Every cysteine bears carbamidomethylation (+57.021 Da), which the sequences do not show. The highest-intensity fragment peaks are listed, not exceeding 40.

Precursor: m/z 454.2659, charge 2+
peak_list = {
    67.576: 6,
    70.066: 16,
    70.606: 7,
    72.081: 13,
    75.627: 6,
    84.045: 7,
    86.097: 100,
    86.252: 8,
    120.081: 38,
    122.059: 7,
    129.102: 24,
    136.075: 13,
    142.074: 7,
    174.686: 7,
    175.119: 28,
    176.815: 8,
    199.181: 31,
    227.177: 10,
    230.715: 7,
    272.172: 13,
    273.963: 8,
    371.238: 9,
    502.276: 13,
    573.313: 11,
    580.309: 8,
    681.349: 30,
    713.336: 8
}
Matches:
1. ILTLYER (highly likely)
Mods: none
Chemical formula: C42H70N10O12
Theoretical neutral mass: 906.5175 Da
Explained intensity: 51%
Backbone bonds with an ion: 3 of 6
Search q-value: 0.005
From protein: Tryptophan--tRNA ligase, cytoplasmic (ASPBRDRAFT_130929, A0A1L9UCY0)
Position in protein: 80-86
Observed mass: 906.517 Da
Peak labels: 175.119: y1, 580.309: y4, 681.349: y5, 227.177: b2, 199.181: a2, 84.045: imm E-H2O, 86.097: imm L/I, 136.075: imm Y

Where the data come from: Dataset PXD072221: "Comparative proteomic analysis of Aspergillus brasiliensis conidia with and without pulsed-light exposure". Sampled organism(s): Aspergillus brasiliensis CBS 101740. Sample conditions: strain: CBS 101740; material: conidia; treatment: pulsed light; dose: 1.24 J/cm2. Proteolysis: trypsin. The spectra were recorded on Q Exactive HF.